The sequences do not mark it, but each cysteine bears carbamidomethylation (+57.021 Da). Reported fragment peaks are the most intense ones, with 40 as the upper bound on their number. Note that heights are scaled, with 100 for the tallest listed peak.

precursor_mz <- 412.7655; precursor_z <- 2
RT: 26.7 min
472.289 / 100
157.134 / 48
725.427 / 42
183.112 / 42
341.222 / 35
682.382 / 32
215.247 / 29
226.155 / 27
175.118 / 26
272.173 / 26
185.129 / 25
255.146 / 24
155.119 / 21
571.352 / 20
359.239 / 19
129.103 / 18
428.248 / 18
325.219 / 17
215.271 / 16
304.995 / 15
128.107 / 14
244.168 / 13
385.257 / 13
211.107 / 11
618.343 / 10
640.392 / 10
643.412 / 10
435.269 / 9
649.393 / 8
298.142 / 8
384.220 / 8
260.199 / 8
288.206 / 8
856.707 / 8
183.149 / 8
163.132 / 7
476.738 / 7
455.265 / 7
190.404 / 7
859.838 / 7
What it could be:
1. ALIVSPPK [very high, 99%]
PTMs: none
Theoretical neutral mass: 823.5167 Da
Error: -0.4 ppm
Explained intensity: 25%
Cleavages seen: 4 of 7
Protein match: Transcription termination factor Rho (rho, P9WHF3)
Residues: 349-356
Organism: Mycobacterium tuberculosis
Measured neutral mass: 823.516 Da
What each peak is: 129.103 (y1-H2O+); 157.134 (a2+); 185.129 (b2+); 226.155 (y2-H2O+); 244.168 (y2+); 341.222 (y3+); 428.248 (y4+); 640.392 (y6+)

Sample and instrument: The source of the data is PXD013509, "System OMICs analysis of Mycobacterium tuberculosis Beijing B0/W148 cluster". The sample comes from Mycobacterium tuberculosis. The peptides result from digestion with trypsin. The measurements were made on Q Exactive.